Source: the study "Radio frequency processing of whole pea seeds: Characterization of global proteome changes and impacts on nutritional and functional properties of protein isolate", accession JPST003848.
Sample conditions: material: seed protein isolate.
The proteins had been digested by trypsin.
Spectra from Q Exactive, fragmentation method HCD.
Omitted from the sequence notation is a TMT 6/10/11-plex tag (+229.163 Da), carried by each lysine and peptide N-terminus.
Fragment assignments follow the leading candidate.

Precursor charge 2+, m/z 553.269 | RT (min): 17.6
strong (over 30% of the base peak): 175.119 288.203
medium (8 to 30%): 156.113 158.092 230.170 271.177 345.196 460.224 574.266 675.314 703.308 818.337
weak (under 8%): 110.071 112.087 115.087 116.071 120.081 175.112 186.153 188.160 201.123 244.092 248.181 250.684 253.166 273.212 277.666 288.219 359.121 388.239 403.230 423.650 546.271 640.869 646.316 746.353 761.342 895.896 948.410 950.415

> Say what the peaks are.
112.09 [immonium R-NH3]; 158.09 [y1-NH3+]; 175.12 [y1+]; 230.17 [tag ion]; 244.09 [int(NE)]; 271.18 [y2-NH3+]; 288.20 [y2+]; 345.20 [b1+]; 359.12 [int(DNE)]; 403.23 [y3+]; 460.22 [b2+]; 546.27 [a3+]; 574.27 [b3+]; 646.32 [y5+]; 675.31 [a4+]; 703.31 [b4+]; 761.34 [y6+]; 818.34 [b5+]

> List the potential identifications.
DDNEDLR (prob. 0.99)

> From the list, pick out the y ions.
y1, y2, y3, y5 and y6.

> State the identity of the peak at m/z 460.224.
The signal at m/z 460.224 is annotated b2+: the first 2 residues (DD), charge 1+.